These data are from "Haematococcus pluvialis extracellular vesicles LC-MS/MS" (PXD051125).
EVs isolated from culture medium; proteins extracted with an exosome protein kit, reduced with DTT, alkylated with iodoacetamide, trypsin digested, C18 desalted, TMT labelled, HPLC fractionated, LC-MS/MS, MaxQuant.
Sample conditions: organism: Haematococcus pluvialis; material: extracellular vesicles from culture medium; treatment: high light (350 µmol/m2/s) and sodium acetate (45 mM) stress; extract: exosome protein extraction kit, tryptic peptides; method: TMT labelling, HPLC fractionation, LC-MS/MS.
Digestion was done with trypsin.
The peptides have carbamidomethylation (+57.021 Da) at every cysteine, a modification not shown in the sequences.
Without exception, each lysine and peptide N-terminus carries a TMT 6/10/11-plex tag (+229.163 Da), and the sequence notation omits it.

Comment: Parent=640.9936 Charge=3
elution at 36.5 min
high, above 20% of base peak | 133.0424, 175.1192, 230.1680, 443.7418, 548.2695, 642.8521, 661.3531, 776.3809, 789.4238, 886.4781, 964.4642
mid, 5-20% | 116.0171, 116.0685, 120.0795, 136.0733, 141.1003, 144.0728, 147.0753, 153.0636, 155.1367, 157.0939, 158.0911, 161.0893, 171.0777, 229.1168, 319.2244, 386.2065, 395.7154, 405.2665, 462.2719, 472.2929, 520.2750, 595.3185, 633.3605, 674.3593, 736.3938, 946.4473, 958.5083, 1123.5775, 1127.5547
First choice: ASCIDSTAPPEAVFAR (90%)
Calculated mass: 1919.9614 Da
Intensity explained: 65%
Bonds covered: 7 of 15
Observed mass: 1919.959 Da
Fragment ions: 175.1192 y1 | 789.4238 y7 | 886.4781 y8 | 443.7418 y8²⁺ | 548.2695 b3 | 661.3531 b4 | 776.3809 b5 | 964.4642 b7 | 158.0911 y1-NH3 | 674.3593 y6-H2O | 386.2065 y7-H2O²⁺ | 946.4473 b7-H2O | 520.2750 a3 | 633.3605 a4 | 229.1168 internal-ID | 120.0795 F immonium | 133.0424 C(cam) immonium | 230.1680 cleaved tag